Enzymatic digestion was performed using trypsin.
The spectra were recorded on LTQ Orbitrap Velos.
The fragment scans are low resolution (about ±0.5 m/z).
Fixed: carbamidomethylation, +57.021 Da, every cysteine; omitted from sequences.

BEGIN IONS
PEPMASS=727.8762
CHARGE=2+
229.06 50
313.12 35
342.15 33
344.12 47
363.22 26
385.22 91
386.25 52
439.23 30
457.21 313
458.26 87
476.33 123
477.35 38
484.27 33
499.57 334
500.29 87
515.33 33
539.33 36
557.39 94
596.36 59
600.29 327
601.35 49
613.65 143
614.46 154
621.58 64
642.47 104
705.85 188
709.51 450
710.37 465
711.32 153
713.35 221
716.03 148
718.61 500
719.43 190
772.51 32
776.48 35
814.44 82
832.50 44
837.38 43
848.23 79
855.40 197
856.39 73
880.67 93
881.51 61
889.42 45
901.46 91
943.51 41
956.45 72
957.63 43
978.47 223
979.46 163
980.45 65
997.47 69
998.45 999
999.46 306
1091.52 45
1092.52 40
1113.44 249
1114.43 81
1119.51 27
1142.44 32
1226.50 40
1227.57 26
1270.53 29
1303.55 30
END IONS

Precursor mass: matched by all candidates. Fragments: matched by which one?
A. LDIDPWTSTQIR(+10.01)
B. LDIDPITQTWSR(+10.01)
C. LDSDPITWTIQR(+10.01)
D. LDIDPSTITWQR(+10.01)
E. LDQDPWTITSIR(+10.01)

Which one? D, LDIDPSTITWQR(+10.01). Matched b and y ions: 12 for A, 13 for B, 8 for C, 18 for D and 6 for E.

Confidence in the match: almost certain
Labelled peaks: y2 = 313.12 | y4 = 600.29 | y5 = 713.35 | y6 = 814.44 | y7 = 901.46 | y8 = 998.45 | y8²⁺ = 499.57 | y9 = 1113.44 | y9²⁺ = 557.39 | y10 = 1226.50 | y10²⁺ = 613.65 | b2 = 229.06 | b3 = 342.15 | b4 = 457.21 | b8 = 855.40 | b9 = 956.45 | b10 = 1142.44 | b11 = 1270.53 | b4-H2O = 439.23 | b8-H2O = 837.38 | precursor-H2O²⁺ = 718.61 | b4+i = 458.26 | y4+i = 601.35 | b8+i = 856.39 | b9+i = 957.63 | y8+i = 999.46 | y9+i = 1114.43 | y10+i = 1227.57